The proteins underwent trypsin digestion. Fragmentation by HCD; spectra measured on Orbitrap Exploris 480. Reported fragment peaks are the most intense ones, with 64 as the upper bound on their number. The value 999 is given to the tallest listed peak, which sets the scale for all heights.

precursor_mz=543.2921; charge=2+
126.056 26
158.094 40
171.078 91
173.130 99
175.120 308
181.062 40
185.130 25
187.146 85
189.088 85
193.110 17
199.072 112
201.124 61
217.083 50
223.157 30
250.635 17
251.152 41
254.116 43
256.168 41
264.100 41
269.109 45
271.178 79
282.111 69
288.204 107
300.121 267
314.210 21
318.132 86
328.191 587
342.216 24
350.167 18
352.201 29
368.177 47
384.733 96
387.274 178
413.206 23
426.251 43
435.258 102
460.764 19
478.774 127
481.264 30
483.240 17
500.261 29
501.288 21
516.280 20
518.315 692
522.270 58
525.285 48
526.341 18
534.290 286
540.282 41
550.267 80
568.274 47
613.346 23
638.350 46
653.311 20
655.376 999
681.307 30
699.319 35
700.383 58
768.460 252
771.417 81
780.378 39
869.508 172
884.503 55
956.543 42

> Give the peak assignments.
{"175.12": "y1", "288.20": "y2", "387.27": "y3", "518.32": "y4", "655.38": "y5", "328.19": "y5++", "768.46": "y6", "384.73": "y6++", "869.51": "y7", "435.26": "y7++", "956.54": "y8", "478.77": "y8++", "217.08": "b2", "318.13": "b3", "568.27": "b5", "699.32": "b6", "158.09": "y1-NH3", "271.18": "y2-NH3", "501.29": "y4-NH3", "638.35": "y5-NH3", "426.25": "y7-H2O++", "199.07": "b2-H2O", "300.12": "b3-H2O", "413.21": "b4-H2O", "550.27": "b5-H2O", "681.31": "b6-H2O", "780.38": "b7-H2O", "189.09": "a2", "540.28": "a5", "534.29": "precursor-H2O++", "223.16": "internal LH-CO", "251.15": "internal LH", "269.11": "internal HM", "352.20": "internal TLH", "368.18": "internal HMV", "481.26": "internal LHMV", "483.24": "internal TLHM"}

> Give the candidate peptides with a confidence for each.
  ESTLHMVLR - 99%